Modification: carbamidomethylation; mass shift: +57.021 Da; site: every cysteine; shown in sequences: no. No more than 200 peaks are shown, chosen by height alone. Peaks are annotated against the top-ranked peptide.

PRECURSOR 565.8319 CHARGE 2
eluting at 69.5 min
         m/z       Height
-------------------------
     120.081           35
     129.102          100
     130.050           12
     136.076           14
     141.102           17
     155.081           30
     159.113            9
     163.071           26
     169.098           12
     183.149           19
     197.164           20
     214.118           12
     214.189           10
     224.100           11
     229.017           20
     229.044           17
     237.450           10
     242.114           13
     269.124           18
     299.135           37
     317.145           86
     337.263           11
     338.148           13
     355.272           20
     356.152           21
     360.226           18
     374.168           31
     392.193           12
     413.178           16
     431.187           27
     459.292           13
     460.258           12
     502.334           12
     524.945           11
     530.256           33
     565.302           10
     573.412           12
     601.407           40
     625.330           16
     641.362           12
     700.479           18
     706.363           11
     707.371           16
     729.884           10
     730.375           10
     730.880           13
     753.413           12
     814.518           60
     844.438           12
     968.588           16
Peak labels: 163.071 = y2 +SG, 317.145 = y4 +PG, 374.168 = y5 +G, 431.187 = y6 +G, 530.256 = y7 +V, 355.272 = b3 +KII, 502.334 = b4 +F, 601.407 = b5 +V, 700.479 = b6 +V, 814.518 = b8 +GG, 968.588 = b10 +PG, 299.135 = y4-H2O, 356.152 = y5-H2O, 413.178 = y6-H2O, 337.263 = b3-H2O, 214.189 = a2, 573.412 = a5, 155.081 = internal GP, 214.118 = internal VGG, 242.114 = internal PGS, 269.124 = internal GGPG, 360.226 = internal IFV, 459.292 = internal IFVV, 120.081 = imm. F
Plausible peptides: {"KIIFVVGGPGSG": "99%"}
Modifications: none; Calculated monoisotopic mass: 1129.6495 Da; Precursor mass error: -0.3 ppm; Source protein: Adenylate kinase isoenzyme 1 (AK1, P00568); Residues: 9-20; Organism: Homo sapiens; Measured neutral mass: 1129.649 Da; Order not shown by the fragments: K1-I3, P9-G10, S11-G12

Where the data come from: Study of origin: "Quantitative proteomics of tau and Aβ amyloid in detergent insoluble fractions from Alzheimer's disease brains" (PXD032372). Species sampled: Homo sapiens. Conditions of this sample: material: frontal cortex; clinical group: Alzheimer's disease. The proteins were cleaved with Lys-N. Recorded with HCD fragmentation (instrument: Orbitrap Eclipse).